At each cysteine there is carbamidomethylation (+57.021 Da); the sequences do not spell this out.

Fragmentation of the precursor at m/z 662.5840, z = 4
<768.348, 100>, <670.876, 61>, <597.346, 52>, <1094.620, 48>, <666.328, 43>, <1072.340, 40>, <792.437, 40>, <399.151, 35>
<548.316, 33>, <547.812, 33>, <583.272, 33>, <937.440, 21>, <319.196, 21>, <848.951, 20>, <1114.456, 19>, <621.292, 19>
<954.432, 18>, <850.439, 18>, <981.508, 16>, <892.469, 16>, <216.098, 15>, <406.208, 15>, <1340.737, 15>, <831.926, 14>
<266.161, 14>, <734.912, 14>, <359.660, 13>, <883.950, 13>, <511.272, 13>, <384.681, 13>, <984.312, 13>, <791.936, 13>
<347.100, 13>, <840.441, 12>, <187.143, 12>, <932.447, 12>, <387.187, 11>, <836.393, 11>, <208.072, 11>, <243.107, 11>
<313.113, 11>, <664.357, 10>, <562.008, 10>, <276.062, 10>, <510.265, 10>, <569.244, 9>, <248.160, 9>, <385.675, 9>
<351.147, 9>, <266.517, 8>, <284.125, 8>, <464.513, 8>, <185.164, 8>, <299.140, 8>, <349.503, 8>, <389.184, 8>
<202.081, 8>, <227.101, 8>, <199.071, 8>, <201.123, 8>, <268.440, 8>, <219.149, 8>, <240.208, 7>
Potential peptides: {"KYNSQN[Deamidated]QSNNQFVLYRITEATK": "50%", "KYNSQNQ[Deamidated]SNNQFVLYRITEATK": "35%", "KYNSQ[Deamidated]NQSNNQFVLYRITEATK": "5%"}
Measured neutral mass: 2646.307 Da
Annotated peaks (first sequence):
202.081: int NS
216.098: int SQ
243.107: int NQ
248.160: y2
319.196: y3
359.660: b6-H2O^2
389.184: b3-NH3
406.208: b3
547.812: y9^2
548.316: y9^2 iso1
597.346: y10^2
621.292: b5
670.876: y11^2
734.912: y12^2
768.348: b13-H2O^2
791.936: y13^2
840.441: y14-NH3^2
848.951: y14^2
883.950: y15-NH3^2
892.469: y15^2
1094.620: y9
1340.737: y11

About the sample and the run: The biological source of the sample is Homo sapiens. Experimental condition: material: urine; method: MStern blot, Q Exactive, 75 min gradient, DDA. Digestion protease: trypsin. Fragmentation | HCD.